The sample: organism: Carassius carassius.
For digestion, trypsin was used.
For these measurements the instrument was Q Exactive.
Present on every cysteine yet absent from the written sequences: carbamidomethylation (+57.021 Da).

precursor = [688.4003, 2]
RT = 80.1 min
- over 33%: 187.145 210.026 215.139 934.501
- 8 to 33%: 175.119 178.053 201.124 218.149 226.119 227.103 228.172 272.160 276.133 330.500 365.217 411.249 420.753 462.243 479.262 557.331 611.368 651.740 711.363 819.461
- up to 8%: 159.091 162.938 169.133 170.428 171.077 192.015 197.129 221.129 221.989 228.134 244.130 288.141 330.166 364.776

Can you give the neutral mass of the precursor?
1374.786 Da, the result of (m/z minus 1.00728) times 2.

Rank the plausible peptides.
TLVKDIVQNFAK
Confidence in the match: very high

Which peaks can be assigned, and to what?
187.145 a2, 934.501 y8, 215.139 b2, 819.461 y7, 479.262 y4, 557.331 b5, 365.217 y3, 201.124 y2-NH3, 228.172 int VK, 462.243 y4-NH3, 218.149 y2, 228.134 int VQ, 244.130 int KD, 197.129 b2-H2O

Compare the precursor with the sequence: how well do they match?
The m/z calculates to 688.4008, so the error is -0.8 ppm.

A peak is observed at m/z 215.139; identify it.
Assignment for m/z 215.139: b2, i.e. the first 2 residues (TL), charge 1+.

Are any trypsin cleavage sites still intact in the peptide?
Total missed: 1 (after K4).